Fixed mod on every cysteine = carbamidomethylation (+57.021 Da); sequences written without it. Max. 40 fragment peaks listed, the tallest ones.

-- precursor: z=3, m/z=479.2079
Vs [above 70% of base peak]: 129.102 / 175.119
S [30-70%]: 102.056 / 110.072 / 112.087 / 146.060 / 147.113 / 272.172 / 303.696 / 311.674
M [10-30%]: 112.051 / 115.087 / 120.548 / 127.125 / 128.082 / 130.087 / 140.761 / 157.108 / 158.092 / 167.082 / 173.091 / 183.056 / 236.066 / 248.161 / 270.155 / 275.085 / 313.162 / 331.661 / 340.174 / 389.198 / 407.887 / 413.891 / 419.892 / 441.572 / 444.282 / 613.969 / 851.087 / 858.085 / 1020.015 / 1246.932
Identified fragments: no assignments
Top hit: unknown
Observed mass: 1434.602 Da

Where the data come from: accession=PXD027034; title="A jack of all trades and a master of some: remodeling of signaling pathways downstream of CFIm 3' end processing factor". The sample originates from Homo sapiens. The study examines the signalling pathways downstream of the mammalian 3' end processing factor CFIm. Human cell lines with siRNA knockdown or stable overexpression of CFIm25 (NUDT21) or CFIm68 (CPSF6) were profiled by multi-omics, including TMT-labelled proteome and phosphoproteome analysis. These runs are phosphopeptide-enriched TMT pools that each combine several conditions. Experimental condition: material: cultured cells (cell line). Instrument: Q Exactive HF.